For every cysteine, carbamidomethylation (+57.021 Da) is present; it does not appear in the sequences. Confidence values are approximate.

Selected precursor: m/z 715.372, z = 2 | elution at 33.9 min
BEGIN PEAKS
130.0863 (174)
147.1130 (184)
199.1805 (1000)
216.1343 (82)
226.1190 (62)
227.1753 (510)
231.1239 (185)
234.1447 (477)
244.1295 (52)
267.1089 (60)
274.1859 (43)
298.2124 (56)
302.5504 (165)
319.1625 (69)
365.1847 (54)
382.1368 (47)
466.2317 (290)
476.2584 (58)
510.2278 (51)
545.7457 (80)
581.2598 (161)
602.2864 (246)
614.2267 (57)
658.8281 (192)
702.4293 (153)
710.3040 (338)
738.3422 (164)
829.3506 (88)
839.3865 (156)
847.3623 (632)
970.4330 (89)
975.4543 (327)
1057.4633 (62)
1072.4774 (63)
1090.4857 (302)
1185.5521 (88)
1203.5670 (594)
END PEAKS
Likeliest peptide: IILDKHEDTMSK, 0.99
PTMs: none
Molecular formula: C61H104N16O21S
Calculated monoisotopic mass: 1428.7283 Da
Explained intensity: 84%
Cleavages seen: 11 of 11
Species: Cajanus cajan
Precursor neutral mass: 1428.729 Da
Fragment annotation: y1 147.1130, y2 234.1447, y3 365.1847, y4 466.2317, y5 581.2598, y6 710.3040, y7 847.3623, y8 975.4543, y9 1090.4857, y9(2+) 545.7457, y10 1203.5670, y10(2+) 602.2864, y11(2+) 658.8281, b2 227.1753, y1-NH3 130.0863, y2-H2O 216.1343, y7-H2O 829.3506, y9-H2O 1072.4774, y10-H2O 1185.5521, b6-H2O 702.4293, a2 199.1805, int(DK) 244.1295, int(HE) 267.1089, int(HED) 382.1368, int(DKHE) 510.2278

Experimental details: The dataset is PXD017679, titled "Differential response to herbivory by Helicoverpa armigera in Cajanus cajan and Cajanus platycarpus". The sample was obtained from Cajanus cajan. Digestion protease: trypsin. Instrument = Q Exactive HF.